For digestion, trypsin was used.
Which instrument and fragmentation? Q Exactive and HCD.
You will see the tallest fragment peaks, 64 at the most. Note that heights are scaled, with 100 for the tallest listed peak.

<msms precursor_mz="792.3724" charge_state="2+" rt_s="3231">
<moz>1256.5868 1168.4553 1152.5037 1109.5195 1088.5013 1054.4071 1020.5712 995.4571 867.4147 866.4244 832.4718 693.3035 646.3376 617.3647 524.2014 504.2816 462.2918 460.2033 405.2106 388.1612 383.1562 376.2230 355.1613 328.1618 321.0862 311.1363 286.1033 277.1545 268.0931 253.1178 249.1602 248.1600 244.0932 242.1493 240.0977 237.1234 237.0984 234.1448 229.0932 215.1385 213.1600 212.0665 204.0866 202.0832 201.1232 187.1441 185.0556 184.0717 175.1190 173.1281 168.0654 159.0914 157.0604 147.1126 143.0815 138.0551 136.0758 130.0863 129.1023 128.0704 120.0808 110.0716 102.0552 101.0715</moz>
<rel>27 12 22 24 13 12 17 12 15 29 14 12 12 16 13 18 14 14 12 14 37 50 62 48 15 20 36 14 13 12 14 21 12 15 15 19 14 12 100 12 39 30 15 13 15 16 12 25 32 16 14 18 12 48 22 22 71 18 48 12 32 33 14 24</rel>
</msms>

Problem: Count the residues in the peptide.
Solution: It has 13 residues.

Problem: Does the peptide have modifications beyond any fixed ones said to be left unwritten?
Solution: No modification to report.

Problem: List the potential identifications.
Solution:
- NNVFNEGYEEQLK: 99%

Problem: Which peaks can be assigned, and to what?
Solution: Imm-Q = 101.0715, Imm-E = 102.0552, Imm-F = 120.0808, y1-H2O+ = 129.1023, y1-NH3+ = 130.0863, Imm-Y = 136.0758, y1+ = 147.1126, b2-NH3+ = 212.0665, b2+ = 229.0932, b3-NH3+ = 311.1363, b3+ = 328.1618, y6++ = 405.2106, y5+ = 646.3376, y7+ = 866.4244, y8+ = 995.4571, y9+ = 1109.5195, y10+ = 1256.5868

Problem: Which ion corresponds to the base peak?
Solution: Ion: b2+. m/z: 229.0932. Corresponds to the first 2 residues (NN), charge 1+.

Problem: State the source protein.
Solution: DnaJ homolog subfamily C member 21 (BcDNA:GH03108, Q9W0X8), residues 256 to 268; it is shared, with other genes numbering 1.

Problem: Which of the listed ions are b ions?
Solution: b2 and b3.